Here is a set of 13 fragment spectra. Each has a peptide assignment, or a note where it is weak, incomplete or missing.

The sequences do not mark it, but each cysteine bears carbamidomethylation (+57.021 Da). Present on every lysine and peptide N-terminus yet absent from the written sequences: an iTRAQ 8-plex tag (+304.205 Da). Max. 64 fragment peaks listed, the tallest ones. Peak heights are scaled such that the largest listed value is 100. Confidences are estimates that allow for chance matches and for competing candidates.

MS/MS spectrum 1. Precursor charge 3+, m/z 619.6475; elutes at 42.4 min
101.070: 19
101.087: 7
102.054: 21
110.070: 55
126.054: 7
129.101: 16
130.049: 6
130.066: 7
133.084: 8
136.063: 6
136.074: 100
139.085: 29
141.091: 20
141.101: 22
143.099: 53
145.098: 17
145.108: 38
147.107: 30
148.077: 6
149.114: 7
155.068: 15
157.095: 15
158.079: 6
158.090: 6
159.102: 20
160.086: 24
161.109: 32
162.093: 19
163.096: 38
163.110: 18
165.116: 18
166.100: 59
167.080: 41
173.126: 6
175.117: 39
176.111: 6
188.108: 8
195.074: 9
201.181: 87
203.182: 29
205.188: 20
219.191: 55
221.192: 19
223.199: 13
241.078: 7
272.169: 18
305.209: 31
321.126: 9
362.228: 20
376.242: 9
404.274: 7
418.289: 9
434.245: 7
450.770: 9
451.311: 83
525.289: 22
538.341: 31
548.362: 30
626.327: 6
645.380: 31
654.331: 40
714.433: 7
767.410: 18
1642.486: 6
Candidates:
  GYEIYDPS[Phospho]PK, 85%
  GYEIY[Phospho]DPSPK, 15%
The peaks do not settle the modification site.
Backbone bonds with an ion: 6 of 9
Assignments, assuming the first: 451.31 y1 | 548.36 y2 | 362.23 b1 | 525.29 b2 | 654.33 b3 | 767.41 b4 | 714.43 y4-H3PO4 | 102.05 immonium E | 136.07 immonium Y | 305.21 cleaved tag

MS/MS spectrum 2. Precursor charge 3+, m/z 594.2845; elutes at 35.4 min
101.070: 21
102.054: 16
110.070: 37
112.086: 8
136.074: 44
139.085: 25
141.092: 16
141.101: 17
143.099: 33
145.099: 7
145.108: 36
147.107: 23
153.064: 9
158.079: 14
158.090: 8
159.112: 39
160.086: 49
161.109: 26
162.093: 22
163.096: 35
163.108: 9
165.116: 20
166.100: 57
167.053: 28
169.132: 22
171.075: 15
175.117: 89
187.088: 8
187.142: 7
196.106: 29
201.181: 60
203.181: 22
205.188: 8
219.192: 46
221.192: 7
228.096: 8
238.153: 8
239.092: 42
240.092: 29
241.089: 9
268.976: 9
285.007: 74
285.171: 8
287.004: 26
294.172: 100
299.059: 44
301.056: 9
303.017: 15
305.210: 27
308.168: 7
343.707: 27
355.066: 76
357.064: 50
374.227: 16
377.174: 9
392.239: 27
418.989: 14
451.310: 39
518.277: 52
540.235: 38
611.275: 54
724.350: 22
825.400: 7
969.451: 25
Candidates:
  SGS[Phospho]PVGSTLAYSDR, 99%
Backbone bonds with an ion: 8 of 13
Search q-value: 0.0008
Protein match: Mitoguardin (Miga, Q9W3F7)
Assignments: 175.12 y1 | 377.17 y3 | 540.24 y4 | 611.28 y5 | 724.35 y6 | 825.40 y7 | 969.45 y9 | 392.24 b1 | 158.09 y1-NH3 | 518.28 b3-H3PO4 | 112.09 immonium R-NH3 | 136.07 immonium Y | 305.21 cleaved tag

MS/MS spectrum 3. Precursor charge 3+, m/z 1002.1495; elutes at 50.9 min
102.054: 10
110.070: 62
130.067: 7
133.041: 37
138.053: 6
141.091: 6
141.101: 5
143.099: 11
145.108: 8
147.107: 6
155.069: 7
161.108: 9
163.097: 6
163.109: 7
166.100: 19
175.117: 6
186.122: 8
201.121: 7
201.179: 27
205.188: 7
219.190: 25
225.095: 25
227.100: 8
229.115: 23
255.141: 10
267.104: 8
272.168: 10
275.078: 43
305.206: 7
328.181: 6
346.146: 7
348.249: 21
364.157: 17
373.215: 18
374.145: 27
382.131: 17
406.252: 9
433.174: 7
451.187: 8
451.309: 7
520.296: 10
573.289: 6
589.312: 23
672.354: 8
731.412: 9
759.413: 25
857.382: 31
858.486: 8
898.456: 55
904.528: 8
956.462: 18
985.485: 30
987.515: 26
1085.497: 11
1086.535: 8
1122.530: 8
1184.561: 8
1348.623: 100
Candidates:
  TNS[Phospho]GIVEVCNVVPEHSPEVAETPR, 90%
Backbone bonds with an ion: 14 of 23
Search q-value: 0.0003
Protein match: Uncharacterized protein, isoform A (Dmel\CG4218, Q9V3A9)
Assignments: 175.12 y1 | 272.17 y2 | 373.22 y3 | 573.29 y5 | 672.35 y6 | 898.46 y8 | 985.49 y9 | 1348.62 y12 | 406.25 b1 | 520.30 b2 | 857.38 b5 | 956.46 b6 | 1085.50 b7 | 1184.56 b8 | 255.14 y2-NH3 | 1122.53 y20-NH3 2+ | 589.31 b3-H3PO4 | 759.41 b5-H3PO4 | 858.49 b6-H3PO4 | 987.52 b7-H3PO4 | 328.18 int(VEV) | 346.15 int(PEH-H2O) | 364.16 int(PEH) | 374.15 int(VCN) | 451.19 int(PEHS) | 102.05 immonium E | 110.07 immonium H | 133.04 immonium C(cam) | 305.21 cleaved tag

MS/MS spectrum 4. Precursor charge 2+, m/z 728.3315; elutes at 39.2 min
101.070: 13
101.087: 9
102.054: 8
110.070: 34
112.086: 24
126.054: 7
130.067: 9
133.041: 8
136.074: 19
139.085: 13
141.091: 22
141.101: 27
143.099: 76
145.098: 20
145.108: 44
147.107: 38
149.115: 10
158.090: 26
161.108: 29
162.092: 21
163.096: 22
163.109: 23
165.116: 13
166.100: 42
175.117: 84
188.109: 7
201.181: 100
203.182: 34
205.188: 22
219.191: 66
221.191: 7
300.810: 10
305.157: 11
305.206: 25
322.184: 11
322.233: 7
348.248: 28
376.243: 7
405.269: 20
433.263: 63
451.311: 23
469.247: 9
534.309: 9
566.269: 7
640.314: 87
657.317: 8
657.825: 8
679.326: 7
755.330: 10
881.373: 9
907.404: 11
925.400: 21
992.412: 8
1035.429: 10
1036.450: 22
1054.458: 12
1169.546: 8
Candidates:
  QTS[Phospho]DGNFFR, 98%
Backbone bonds with an ion: 7 of 8
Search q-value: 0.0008
Protein match: AT11334p (BcDNA:AT11334, Q9VK88)
Assignments: 175.12 y1 | 322.18 y2 | 469.25 y3 | 640.31 y5 | 755.33 y6 | 433.26 b1 | 534.31 b2 | 158.09 y1-NH3 | 305.16 y2-NH3 | 566.27 y4-NH3 | 925.40 y8-H3PO4 | 405.27 a1 | 679.33 p-H3PO4 2+ | 101.07 immonium Q | 112.09 immonium R-NH3 | 305.21 cleaved tag

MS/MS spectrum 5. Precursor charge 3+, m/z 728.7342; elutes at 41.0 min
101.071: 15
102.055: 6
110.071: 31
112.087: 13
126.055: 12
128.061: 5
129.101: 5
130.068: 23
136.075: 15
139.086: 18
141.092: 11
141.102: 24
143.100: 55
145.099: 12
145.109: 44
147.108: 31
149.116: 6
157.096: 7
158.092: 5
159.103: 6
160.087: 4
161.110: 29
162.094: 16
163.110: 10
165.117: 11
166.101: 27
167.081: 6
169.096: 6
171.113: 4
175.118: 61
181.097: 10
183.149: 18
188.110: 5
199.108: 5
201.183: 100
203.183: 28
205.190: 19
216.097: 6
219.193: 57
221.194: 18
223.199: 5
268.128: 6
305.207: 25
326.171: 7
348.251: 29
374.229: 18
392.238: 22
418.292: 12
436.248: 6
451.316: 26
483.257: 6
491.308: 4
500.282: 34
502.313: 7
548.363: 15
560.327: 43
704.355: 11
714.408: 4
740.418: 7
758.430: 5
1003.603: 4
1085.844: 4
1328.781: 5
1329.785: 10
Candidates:
  SVS[Phospho]PTPLDAKPLDR, 95%
Backbone bonds with an ion: 6 of 13
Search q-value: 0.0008
Protein match: DNA repair protein XRCC1 (XRCC1, Q9UB07)
Assignments: 175.12 y1 | 500.28 y4 | 502.31 y6 2+ | 1328.78 y9 | 392.24 b1 | 491.31 b2 | 158.09 y1-NH3 | 483.26 y4-NH3 | 560.33 b3-H3PO4 | 758.43 b5-H3PO4 | 112.09 immonium R-NH3

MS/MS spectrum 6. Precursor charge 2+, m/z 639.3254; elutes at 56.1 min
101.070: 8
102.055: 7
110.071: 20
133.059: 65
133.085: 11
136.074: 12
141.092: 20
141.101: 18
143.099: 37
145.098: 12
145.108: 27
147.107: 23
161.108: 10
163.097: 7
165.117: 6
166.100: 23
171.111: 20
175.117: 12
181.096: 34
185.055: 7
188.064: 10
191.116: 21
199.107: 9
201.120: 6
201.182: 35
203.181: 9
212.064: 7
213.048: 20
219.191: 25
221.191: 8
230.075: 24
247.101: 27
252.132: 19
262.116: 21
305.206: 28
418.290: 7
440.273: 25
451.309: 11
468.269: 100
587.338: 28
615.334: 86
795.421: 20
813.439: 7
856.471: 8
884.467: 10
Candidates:
  YFPTAFNN, 99%
Backbone bonds with an ion: 6 of 7
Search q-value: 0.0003
Assignments: 133.06 y1 | 247.10 y2 | 468.27 b1 | 615.33 b2 | 813.44 b4 | 884.47 b5 | 230.08 y2-NH3 | 795.42 b4-H2O | 440.27 a1 | 587.34 a2 | 856.47 a5 | 171.11 int(PT-CO) | 181.10 int(PT-H2O) | 199.11 int(PT) | 262.12 int(FN) | 136.07 immonium Y

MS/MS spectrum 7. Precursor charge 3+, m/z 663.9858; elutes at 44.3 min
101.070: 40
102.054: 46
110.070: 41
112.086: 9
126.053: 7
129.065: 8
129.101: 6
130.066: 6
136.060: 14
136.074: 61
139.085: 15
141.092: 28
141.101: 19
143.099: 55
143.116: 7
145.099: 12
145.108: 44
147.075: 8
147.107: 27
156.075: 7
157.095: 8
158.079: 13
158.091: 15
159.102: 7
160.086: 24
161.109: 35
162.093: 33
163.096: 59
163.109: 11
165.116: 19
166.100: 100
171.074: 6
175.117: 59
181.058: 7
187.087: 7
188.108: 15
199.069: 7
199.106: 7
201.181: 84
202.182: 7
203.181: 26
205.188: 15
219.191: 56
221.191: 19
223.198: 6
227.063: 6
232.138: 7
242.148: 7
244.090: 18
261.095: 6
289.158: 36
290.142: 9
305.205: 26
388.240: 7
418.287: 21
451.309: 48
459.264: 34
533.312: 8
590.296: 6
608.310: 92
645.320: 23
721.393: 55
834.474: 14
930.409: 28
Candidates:
  TSDLLQDS[Phospho]TGEGIGGR, 70%
  TSDLLQDST[Phospho]GEGIGGR, 25%
The peaks do not settle the modification site.
Assignments, assuming the first: 175.12 y1 | 232.14 y2 | 289.16 y3 | 459.26 y5 | 645.32 y7 | 608.31 b3 | 721.39 b4 | 834.47 b5 | 158.09 y1-NH3 | 930.41 y10-H3PO4 | 590.30 b3-H2O | 244.09 int(GEG) | 101.07 immonium Q | 102.05 immonium E | 112.09 immonium R-NH3

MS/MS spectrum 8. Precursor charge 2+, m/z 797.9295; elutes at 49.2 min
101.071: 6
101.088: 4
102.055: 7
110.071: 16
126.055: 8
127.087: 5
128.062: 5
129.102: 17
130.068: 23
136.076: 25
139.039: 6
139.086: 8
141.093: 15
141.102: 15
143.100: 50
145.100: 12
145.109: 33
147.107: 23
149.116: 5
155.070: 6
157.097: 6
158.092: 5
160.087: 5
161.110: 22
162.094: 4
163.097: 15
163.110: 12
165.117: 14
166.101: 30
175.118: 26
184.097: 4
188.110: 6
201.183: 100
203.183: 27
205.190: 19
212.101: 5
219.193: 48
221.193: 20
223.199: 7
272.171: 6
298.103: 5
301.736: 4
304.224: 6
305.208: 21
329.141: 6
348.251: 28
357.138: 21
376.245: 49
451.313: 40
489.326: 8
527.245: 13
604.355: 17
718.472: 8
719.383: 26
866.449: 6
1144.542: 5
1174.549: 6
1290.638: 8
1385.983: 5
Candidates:
  ALDDFYDK, 99%
Backbone bonds with an ion: 6 of 7
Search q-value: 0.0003
Protein match: V-type proton ATPase catalytic subunit A isoform 2 (Vha68-2, Q27331)
Assignments: 451.31 y1 | 376.25 b1 | 489.33 b2 | 604.36 b3 | 719.38 b4 | 866.45 b5 | 1144.54 b7 | 348.25 a1 | 136.08 immonium Y | 305.21 cleaved tag

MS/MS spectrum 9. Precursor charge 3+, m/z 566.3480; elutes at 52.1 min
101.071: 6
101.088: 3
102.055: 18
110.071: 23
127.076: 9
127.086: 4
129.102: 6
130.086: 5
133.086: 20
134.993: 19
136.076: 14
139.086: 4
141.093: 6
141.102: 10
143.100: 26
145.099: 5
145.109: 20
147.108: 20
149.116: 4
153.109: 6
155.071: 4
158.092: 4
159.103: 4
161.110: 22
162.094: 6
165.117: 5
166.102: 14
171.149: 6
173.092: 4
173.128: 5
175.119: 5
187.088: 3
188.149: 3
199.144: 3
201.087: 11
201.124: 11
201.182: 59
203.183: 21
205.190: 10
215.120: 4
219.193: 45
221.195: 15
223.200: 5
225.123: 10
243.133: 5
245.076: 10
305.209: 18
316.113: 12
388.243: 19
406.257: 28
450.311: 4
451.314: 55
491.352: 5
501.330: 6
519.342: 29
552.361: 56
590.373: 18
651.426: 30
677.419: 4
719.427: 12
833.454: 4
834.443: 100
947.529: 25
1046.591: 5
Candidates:
  TIAEDLVVTK, 99%
Backbone bonds with an ion: 9 of 9
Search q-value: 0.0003
Assignments: 451.31 y1 | 552.36 y2 | 651.43 y3 | 406.26 b1 | 519.34 b2 | 590.37 b3 | 719.43 b4 | 834.44 b5 | 947.53 b6 | 1046.59 b7 | 501.33 b2-H2O | 491.35 a2 | 316.11 int(AED) | 102.06 immonium E | 305.21 cleaved tag

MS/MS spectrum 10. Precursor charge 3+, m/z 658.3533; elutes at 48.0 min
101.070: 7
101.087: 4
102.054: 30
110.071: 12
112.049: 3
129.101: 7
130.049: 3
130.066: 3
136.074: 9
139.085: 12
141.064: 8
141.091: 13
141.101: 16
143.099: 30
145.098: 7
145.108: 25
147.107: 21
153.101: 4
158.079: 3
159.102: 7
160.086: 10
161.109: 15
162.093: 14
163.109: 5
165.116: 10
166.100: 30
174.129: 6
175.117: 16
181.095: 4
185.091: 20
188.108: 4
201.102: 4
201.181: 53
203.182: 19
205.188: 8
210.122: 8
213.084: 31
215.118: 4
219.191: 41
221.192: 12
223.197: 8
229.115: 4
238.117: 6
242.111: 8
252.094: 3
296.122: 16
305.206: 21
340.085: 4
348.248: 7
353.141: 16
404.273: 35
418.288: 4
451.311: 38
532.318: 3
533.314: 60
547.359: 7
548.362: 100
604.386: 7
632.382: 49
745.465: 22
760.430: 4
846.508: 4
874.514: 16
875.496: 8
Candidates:
  VEVLETGT[Phospho]PDPK, 65%
  VEVLET[Phospho]GTPDPK, 30%
The peaks do not settle the modification site.
Assignments, assuming the first: 451.31 y1 | 548.36 y2 | 404.27 b1 | 533.31 b2 | 632.38 b3 | 745.47 b4 | 604.39 a3 | 340.09 int(TGT[Phospho]) | 102.05 immonium E | 305.21 cleaved tag

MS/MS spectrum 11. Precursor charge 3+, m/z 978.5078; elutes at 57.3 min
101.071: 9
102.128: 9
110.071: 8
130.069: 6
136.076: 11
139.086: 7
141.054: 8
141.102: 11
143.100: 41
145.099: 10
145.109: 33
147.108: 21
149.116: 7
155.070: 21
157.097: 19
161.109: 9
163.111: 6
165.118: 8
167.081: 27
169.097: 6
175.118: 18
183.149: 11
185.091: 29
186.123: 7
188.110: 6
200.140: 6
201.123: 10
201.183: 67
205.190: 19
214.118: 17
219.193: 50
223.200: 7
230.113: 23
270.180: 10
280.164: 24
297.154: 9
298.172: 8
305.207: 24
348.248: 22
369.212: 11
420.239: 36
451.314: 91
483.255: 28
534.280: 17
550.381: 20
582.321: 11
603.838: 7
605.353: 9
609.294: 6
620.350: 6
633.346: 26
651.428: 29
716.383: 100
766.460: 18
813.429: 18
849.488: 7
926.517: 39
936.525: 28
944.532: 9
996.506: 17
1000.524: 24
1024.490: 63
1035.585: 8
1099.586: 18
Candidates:
  DGGVT[Phospho]PLPSLANVTQVSM[Oxidation]DTVK, 99%
Backbone bonds with an ion: 10 of 21
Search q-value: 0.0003
Protein match: GEO11551p1 (Dmel\CG13010, Q9VXD2)
Assignments: 451.31 y1 | 550.38 y2 | 651.43 y3 | 766.46 y4 | 1000.52 y6 | 1099.59 y7 | 420.24 b1 | 534.28 b3 | 633.35 b4 | 1024.49 b7 | 849.49 y5-CH4SO | 936.53 y6-CH4SO | 1035.59 y7-CH4SO | 716.38 b5-H3PO4 | 813.43 b6-H3PO4 | 926.52 b7-H3PO4 | 605.35 a4 | 214.12 int(GGV) | 280.16 int(LPS-H2O) | 298.17 int(LPS) | 369.21 int(PSLA) | 483.26 int(PSLAN) | 582.32 int(PSLANV) | 101.07 immonium Q

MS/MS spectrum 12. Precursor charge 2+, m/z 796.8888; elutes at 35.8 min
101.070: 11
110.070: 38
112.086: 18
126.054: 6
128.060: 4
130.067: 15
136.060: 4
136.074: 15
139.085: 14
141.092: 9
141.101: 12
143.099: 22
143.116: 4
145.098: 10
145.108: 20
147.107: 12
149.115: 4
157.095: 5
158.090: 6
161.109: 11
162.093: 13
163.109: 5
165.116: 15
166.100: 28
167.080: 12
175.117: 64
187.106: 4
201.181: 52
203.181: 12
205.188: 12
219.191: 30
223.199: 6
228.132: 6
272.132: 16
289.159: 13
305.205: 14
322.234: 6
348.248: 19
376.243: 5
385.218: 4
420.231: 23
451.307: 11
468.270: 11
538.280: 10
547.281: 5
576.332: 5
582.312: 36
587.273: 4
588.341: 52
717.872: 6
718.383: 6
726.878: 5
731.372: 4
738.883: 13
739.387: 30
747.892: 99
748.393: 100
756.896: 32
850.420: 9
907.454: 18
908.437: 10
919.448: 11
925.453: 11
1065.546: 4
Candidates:
  DRS[Phospho]FDSVINR, 98%
Backbone bonds with an ion: 6 of 9
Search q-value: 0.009
Assignments: 175.12 y1 | 289.16 y2 | 588.34 y5 | 850.42 y7 | 587.27 y9 2+ | 420.23 b1 | 576.33 b2 | 158.09 y1-NH3 | 272.13 y2-NH3 | 385.22 y3-NH3 | 919.45 y8-H3PO4 | 538.28 y9-H3PO4 2+ | 907.45 b5-H3PO4 | 547.28 b7-H3PO4 2+ | 747.89 p-H3PO4 2+ | 112.09 immonium R-NH3 | 748.39 p-H3PO4 2+ M+1

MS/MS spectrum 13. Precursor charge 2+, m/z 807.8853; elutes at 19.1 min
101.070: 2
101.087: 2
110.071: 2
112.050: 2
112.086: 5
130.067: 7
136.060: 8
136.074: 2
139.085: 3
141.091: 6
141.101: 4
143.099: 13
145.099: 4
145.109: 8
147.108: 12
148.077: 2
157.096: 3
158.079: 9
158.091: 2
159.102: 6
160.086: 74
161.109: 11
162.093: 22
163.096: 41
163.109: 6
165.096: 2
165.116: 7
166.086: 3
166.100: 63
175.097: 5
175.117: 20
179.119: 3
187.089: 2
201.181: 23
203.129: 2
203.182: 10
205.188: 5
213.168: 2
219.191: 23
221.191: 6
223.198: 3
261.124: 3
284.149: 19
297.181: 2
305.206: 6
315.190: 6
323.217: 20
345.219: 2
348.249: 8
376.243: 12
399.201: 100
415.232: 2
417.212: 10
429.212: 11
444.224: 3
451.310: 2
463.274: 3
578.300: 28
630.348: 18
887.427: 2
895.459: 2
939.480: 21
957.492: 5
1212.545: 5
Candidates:
  ASDPET[Phospho]PTSVAR, 99%
Backbone bonds with an ion: 6 of 11
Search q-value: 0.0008
Protein match: Proteasomal ubiquitin receptor ADRM1 homolog (Rpn13, Q7K2G1)
Assignments: 175.12 y1 | 345.22 y3 | 630.35 y6 | 376.24 b1 | 463.27 b2 | 578.30 b3 | 158.09 y1-NH3 | 939.48 y9-H3PO4 | 887.43 b6-H3PO4 | 348.25 a1 | 112.09 immonium R-NH3 | 305.21 cleaved tag

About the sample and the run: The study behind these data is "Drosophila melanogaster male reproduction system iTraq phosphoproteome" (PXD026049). The sample was sourced from Drosophila melanogaster. Recorded for this sample: material: male reproductive system (testis, accessory gland, ejaculatory duct, ejaculatory bulb); extract: TiO2 phosphopeptide enrichment; mixed conditions: Wolbachia wMel-infected and uninfected males, 3 replicates each. Enzyme used for proteolysis: trypsin. Tandem mass spectra were obtained on Q Exactive HF by means of HCD fragmentation.